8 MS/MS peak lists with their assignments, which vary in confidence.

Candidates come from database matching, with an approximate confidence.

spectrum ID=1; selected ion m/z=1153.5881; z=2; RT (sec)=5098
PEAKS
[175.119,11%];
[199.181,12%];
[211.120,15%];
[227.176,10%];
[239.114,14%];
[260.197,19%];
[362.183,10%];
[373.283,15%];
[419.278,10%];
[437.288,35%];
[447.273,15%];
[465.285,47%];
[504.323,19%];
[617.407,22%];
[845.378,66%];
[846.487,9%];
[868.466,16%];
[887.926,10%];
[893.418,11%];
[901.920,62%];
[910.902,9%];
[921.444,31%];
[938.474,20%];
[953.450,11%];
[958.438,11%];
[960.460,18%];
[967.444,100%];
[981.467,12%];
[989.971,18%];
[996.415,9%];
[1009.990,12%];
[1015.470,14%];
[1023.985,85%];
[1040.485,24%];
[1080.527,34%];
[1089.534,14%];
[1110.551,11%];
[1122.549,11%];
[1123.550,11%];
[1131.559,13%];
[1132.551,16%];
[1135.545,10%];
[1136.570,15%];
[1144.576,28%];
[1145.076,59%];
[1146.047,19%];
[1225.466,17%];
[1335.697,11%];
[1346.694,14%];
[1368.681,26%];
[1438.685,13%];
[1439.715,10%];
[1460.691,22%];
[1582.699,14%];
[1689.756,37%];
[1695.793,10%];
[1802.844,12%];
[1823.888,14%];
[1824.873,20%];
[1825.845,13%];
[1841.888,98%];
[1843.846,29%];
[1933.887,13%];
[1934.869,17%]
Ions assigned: none made
Putative peptide: not identified

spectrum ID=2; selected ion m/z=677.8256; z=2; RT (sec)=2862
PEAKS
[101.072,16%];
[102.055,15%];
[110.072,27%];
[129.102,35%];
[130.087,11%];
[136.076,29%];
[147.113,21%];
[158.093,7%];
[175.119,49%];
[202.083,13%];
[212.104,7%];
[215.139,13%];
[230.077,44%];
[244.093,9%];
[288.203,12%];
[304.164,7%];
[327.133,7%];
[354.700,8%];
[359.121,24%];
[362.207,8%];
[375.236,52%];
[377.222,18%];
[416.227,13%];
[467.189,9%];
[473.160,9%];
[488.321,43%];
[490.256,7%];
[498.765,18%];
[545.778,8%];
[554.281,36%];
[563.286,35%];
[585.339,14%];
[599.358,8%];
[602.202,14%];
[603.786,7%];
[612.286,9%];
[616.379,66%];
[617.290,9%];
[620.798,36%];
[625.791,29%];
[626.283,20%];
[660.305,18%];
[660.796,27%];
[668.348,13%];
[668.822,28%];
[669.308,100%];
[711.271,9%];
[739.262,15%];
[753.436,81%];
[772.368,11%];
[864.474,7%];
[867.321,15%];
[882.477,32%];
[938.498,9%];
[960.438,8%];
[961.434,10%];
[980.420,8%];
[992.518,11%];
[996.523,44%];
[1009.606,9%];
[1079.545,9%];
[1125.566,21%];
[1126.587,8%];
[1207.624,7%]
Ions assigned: y1 at 175.119, y2 at 288.203, y3 at 375.236, y4 at 488.321, y5 at 616.379, y6 at 753.436, y6²⁺ at 377.222, y7 at 882.477, y8 at 996.523, y8²⁺ at 498.765, y9 at 1125.566, y9²⁺ at 563.286, y10²⁺ at 620.798, b2 at 230.077, b3 at 359.121, b4 at 473.160, b5 at 602.202, b6 at 739.262, b7 at 867.321, y1-NH3 at 158.093, y7-H2O at 864.474, y8-NH3²⁺ at 490.256, y9-H2O²⁺ at 554.281, y10-NH3²⁺ at 612.286, a2 at 202.083, a6 at 711.271, precursor-H2O²⁺ at 668.822, precursor-NH3²⁺ at 669.308, EN internal at 244.093, immonium Q at 101.072, immonium E at 102.055, immonium H at 110.072
Putative peptide: NDENEHQLSLR 0.99

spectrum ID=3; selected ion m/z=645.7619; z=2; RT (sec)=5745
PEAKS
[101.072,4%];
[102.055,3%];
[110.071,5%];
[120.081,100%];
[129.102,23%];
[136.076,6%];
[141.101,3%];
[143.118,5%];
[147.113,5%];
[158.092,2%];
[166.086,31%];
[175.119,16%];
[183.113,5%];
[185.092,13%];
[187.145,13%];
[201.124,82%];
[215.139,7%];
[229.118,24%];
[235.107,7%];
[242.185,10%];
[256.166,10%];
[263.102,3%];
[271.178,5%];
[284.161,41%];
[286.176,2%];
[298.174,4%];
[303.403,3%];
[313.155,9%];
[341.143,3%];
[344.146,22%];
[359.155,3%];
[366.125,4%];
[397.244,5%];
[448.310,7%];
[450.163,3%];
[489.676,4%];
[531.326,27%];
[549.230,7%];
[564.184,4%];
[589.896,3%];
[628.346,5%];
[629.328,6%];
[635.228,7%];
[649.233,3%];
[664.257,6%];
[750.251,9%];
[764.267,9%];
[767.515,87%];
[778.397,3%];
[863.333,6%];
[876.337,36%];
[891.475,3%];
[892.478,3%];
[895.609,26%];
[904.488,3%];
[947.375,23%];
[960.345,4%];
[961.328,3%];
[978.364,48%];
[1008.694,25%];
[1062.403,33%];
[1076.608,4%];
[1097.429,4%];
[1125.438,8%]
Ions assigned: y1 at 166.086, y2 at 313.155, y7 at 876.337, y8 at 947.375, y9 at 1062.403, b2 at 229.118, b3 at 344.146, b7 at 764.267, b8 at 863.333, b9 at 978.364, b10 at 1125.438, b9-H2O at 960.345, a2 at 201.124, DF-CO internal at 235.107, DF internal at 263.102, immonium F at 120.081
Putative peptide: DLDAPDDVDFF with a sodium ion in place of a proton (+21.982 Da); the site is not settled 0.90

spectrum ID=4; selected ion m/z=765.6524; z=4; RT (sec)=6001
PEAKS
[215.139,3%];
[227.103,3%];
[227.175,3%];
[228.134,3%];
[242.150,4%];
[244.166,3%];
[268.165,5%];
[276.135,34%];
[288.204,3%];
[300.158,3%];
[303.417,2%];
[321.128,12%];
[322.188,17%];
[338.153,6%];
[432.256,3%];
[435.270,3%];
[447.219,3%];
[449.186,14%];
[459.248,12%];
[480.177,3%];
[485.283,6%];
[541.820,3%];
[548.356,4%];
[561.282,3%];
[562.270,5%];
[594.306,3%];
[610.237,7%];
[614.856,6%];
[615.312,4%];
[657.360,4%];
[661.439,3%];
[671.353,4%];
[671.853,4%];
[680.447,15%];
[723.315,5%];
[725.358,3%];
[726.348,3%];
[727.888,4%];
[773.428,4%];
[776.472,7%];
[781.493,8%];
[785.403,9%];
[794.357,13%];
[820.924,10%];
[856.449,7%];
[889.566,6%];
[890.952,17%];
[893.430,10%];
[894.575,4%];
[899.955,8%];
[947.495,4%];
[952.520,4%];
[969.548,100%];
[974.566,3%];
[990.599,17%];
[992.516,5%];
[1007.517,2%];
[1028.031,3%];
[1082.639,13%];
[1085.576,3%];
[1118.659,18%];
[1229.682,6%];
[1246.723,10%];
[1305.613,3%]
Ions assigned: y2 at 322.188, y3 at 459.248, y4 at 610.237, y5 at 723.315, y6 at 794.357, y7 at 893.430, y7²⁺ at 447.219, b12²⁺ at 671.353, b13²⁺ at 727.888, b14²⁺ at 785.403, b15²⁺ at 820.924, b16²⁺ at 856.449, b17²⁺ at 899.955, b17-H2O²⁺ at 890.952, b18-H2O²⁺ at 947.495, IDA internal at 300.158, b12²⁺+i at 671.853
Putative peptide: VDLHLLNHDGNIIDAASIAAIVALC[+47.9847]HFR 0.40

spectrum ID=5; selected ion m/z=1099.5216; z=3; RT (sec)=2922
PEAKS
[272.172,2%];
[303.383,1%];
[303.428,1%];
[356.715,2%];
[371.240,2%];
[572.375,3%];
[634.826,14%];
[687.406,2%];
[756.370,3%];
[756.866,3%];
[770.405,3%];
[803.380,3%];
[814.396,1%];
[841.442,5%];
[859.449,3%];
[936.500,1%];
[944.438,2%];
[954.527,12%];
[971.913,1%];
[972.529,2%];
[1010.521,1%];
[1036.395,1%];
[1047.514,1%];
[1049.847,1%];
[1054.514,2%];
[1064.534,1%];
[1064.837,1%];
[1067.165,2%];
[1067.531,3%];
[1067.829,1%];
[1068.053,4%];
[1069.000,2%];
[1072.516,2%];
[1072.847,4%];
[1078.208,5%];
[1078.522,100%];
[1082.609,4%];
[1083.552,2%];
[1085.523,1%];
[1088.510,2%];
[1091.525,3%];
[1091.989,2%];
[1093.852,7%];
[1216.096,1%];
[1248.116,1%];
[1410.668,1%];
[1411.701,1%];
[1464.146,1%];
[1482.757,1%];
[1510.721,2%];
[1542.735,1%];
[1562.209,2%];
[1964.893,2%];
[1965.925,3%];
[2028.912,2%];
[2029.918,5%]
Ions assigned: y3 at 371.240, y6²⁺ at 356.715, y12²⁺ at 634.826, y15²⁺ at 756.370, b6 at 803.380, b12 at 1410.668, b18 at 2028.912, y21-H2O²⁺ at 1091.989, precursor-NH3³⁺ at 1093.852, y15²⁺+i at 756.866, b18+i at 2029.918
Putative peptide: [+57.0215]-RPQYSNPPVQGEVM[+15.9949]EGADNQGAGEQGRPVR 0.35

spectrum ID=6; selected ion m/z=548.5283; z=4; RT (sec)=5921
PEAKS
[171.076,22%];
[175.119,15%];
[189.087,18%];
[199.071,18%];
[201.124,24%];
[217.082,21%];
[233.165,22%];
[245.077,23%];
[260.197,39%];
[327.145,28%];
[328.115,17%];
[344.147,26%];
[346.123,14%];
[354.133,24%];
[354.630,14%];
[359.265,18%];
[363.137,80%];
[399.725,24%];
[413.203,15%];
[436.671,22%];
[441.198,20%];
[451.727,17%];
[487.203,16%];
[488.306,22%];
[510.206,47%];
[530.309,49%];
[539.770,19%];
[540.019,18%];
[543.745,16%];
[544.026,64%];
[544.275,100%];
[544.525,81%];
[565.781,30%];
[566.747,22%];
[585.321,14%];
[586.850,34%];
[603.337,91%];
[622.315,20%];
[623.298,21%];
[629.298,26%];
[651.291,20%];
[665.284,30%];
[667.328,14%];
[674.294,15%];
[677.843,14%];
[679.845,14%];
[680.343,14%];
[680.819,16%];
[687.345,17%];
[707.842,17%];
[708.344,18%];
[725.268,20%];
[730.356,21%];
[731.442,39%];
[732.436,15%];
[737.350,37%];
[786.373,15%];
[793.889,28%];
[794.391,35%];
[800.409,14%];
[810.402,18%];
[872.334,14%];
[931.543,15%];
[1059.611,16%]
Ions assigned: y2 at 260.197, y3 at 359.265, y4 at 488.306, y5 at 603.337, y6 at 731.442, y8 at 931.543, y10 at 1059.611, y10²⁺ at 530.309, y11²⁺ at 586.850, y14²⁺ at 810.402, b2 at 217.082, b3 at 346.123, b6 at 725.268, b7 at 872.334, y5-H2O at 585.321, b2-H2O at 199.071, b3-H2O at 328.115, b4-H2O at 441.198, b14-NH3²⁺ at 786.373, a2 at 189.087, precursor-H2O⁴⁺ at 544.026, precursor-NH3⁴⁺ at 544.275, SL internal at 201.124, DE internal at 245.077, DEV internal at 344.147, precursor-NH3⁴⁺+i at 544.525
Putative peptide: ESEIIDFFLGASLKDEVLK with a calcium ion in place of two protons (+37.947 Da) (unlocalised) 0.90

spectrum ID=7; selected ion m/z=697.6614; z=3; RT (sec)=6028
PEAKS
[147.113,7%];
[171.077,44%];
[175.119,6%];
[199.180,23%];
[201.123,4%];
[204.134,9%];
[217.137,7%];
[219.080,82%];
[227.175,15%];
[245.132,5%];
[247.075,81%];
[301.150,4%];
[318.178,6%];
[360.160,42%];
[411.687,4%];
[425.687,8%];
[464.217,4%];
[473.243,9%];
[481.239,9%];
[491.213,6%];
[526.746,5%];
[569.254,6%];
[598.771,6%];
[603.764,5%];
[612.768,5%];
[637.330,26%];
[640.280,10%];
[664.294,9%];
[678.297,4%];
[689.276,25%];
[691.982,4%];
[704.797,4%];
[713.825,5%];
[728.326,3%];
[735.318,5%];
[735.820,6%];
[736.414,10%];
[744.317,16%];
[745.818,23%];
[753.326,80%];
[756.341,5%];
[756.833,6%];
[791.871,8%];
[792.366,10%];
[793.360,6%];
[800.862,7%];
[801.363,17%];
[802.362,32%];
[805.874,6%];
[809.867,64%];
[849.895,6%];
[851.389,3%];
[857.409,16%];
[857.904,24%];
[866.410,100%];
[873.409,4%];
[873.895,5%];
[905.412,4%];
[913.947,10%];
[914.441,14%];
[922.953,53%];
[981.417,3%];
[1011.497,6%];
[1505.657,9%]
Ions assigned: y1 at 147.113, y2 at 204.134, y3 at 318.178, y4 at 481.239, y6 at 637.330, y10 at 1011.497, y13²⁺ at 704.797, y14 at 1505.657, y14²⁺ at 753.326, y15²⁺ at 809.867, y16²⁺ at 866.410, y17²⁺ at 922.953, b2 at 247.075, b3 at 360.160, b4 at 473.243, b8 at 981.417, y3-NH3 at 301.150, y4-NH3 at 464.217, y14-H2O²⁺ at 744.317, y15-H2O²⁺ at 800.862, y15-NH3²⁺ at 801.363, y16-H2O²⁺ at 857.409, y16-NH3²⁺ at 857.904, y17-H2O²⁺ at 913.947, y17-NH3²⁺ at 914.441, a2 at 219.080, precursor-NH3³⁺ at 691.982, II-CO internal at 199.180, MI-CO internal at 217.137, II internal at 227.175, MI internal at 245.132
Putative peptide: DMIILPEMVGSMVGVYNGK + a calcium ion in place of two protons (+37.947 Da) (site open) 0.90

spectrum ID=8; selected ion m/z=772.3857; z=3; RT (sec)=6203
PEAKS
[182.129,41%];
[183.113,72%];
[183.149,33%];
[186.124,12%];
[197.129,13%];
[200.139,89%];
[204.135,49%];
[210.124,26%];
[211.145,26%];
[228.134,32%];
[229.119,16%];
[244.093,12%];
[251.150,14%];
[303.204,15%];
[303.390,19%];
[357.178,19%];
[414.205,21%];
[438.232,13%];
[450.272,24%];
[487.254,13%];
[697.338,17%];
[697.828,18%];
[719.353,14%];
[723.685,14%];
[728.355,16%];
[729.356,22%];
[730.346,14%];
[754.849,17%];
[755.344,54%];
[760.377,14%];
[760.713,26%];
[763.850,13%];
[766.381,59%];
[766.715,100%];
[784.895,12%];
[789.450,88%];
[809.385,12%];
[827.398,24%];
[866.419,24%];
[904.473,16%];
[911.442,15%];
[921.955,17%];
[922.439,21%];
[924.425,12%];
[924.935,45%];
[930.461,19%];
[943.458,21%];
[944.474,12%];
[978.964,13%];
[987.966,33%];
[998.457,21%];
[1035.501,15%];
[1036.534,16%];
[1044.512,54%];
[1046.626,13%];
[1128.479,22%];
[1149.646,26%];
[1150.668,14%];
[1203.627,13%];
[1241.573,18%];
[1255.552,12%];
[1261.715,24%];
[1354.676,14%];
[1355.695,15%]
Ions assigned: y2 at 204.135, y3 at 303.204, y4 at 450.272, y7 at 789.450, y8 at 904.473, y10 at 1128.479, y11 at 1241.573, y12 at 1354.676, y13²⁺ at 728.355, y14²⁺ at 784.895, y15²⁺ at 866.419, y16²⁺ at 930.461, y17²⁺ at 987.966, y18²⁺ at 1044.512, b2 at 228.134, y2-H2O at 186.124, y13-H2O²⁺ at 719.353, y16-NH3²⁺ at 921.955, y17-H2O²⁺ at 978.964, y18-H2O²⁺ at 1035.501, b2-H2O at 210.124, b4-H2O at 438.232, b6-H2O at 729.356, b6-NH3 at 730.346, b8-NH3 at 944.474, a2 at 200.139, precursor-H2O³⁺ at 766.381, precursor-NH3³⁺ at 766.715, PL-CO internal at 183.149, PL internal at 211.145, LD internal at 229.119, DQ internal at 244.093, LDQ internal at 357.178, PLEF internal at 487.254
Putative peptide: QVLDQYLTLLADDPLEFVGK with a calcium ion in place of two protons (+37.947 Da); the site is not settled 0.90

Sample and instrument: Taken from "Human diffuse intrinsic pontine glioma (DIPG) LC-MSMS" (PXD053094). Sample origin: Homo sapiens. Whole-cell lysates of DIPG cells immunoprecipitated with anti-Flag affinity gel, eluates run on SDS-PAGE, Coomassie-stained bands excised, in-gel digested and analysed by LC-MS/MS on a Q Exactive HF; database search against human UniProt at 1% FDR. The sample: material: anti-Flag immunoprecipitate from whole-cell lysate; extract: Flag affinity pull-down, SDS-PAGE gel bands. The proteins had been digested by trypsin. MS/MS on Q Exactive HF, fragmentation by HCD.